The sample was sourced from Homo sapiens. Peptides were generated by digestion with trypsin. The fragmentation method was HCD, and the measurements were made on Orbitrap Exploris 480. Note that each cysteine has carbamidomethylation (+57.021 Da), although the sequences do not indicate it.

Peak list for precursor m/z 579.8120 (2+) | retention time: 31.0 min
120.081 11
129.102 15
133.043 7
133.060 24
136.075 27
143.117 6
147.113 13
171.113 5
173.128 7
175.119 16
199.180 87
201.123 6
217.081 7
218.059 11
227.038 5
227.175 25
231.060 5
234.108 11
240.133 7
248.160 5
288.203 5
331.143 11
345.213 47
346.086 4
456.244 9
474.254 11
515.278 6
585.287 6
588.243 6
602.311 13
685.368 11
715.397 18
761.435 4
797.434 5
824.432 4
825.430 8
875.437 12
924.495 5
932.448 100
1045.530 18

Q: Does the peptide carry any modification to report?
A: No modifications to list.

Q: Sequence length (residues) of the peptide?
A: Length: 10 residues.

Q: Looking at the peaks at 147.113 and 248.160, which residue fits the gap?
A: A difference of 101.047 is observed; it matches threonine (T), residue mass 101.048.

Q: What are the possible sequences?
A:
* ILGCLQEPTK (prob. 0.99)

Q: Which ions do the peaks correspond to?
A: 147.113 [y1], 248.160 [y2], 345.213 [y3], 474.254 [y4], 602.311 [y5], 715.397 [y6], 932.448 [y8], 1045.530 [y9], 227.175 [b2], 685.368 [b6], 129.102 [y1-H2O], 456.244 [y4-H2O], 585.287 [y5-NH3], 199.180 [a2], 143.117 [internal-LG-CO], 171.113 [internal-LG], 218.059 [internal-GC], 331.143 [internal-LGC], 133.043 [immonium C(cam)]

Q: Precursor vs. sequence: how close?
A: Calculation gives m/z 579.8130, hence an error of -1.7 ppm.

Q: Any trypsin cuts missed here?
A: Count: 0.

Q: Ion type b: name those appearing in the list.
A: b2 and b6.